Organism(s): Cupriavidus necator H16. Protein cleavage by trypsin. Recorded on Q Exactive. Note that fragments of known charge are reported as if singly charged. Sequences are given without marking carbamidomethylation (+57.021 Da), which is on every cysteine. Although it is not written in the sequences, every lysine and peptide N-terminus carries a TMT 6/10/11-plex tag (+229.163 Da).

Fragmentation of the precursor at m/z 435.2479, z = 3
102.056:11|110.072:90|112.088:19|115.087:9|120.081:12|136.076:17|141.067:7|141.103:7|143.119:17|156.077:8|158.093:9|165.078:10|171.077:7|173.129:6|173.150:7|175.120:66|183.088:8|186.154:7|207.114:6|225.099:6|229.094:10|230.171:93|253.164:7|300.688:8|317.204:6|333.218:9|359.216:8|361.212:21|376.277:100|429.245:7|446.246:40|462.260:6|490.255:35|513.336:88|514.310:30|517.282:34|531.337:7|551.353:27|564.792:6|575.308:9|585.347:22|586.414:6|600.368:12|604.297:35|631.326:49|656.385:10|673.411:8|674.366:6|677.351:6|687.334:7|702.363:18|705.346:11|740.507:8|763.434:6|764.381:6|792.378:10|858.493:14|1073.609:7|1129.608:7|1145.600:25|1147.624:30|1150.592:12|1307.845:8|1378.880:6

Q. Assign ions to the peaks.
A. {"intact tag": 230.171, "y1": 175.120, "b4": 631.326, "b2": 446.246, "b3": 517.282, "y4-NH3": 514.310, "y5-NH3": 585.347, "imm(R-NH3)": 112.088, "b5": 702.363, "y8": 858.493, "imm(E)": 102.056, "y6-NH3": 656.385, "y1-NH3": 158.093, "y6": 673.411, "precursor-H2O 3+": 429.245, "y4": 531.337, "b9": 1129.608, "b1": 317.204, "a5": 674.366}

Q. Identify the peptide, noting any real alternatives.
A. SEANAASLRR
Estimated confidence: secure, 99%
Also possible: -